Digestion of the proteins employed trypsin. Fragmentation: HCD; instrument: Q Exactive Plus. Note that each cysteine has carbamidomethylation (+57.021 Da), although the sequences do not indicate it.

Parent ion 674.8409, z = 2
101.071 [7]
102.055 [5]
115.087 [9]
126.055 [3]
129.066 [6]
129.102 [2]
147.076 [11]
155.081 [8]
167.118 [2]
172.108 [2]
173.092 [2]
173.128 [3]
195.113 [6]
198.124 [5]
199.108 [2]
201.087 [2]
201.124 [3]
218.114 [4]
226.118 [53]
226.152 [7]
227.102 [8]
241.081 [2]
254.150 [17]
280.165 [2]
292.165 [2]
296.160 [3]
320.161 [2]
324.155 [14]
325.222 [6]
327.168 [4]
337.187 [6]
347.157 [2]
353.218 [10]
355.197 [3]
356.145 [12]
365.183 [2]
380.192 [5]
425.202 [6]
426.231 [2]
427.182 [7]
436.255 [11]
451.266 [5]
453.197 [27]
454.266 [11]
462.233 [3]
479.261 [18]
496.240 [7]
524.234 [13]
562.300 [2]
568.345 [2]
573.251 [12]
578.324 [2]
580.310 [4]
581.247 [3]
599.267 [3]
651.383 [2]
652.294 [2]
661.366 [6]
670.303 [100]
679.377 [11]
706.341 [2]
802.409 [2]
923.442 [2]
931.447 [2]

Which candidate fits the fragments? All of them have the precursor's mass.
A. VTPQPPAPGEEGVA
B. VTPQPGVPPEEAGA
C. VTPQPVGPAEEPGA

VTPQPGVPPEEAGA, labeled B.

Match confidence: very high, 99%
Interpreted peaks:
101.071  Imm-Q
102.055  Imm-E
129.066  y2-H2O
147.076  y2
173.128  a2
201.124  b2
218.114  y3
254.150  int(PGV)
280.165  b3-H2O
324.155  int(PPE)
327.168  int(TPQ)
347.157  y4
356.145  int(PEE)
380.192  int(PQPG)
426.231  b4
427.182  int(PEEA)
453.197  int(PPEE)
479.261  int(PQPGV)
524.234  int(PPEEA)
562.300  b6-H2O
573.251  y6
580.310  b6
651.383  a7
652.294  y7-H2O
661.366  b7-H2O
670.303  y7
679.377  b7
923.442  y10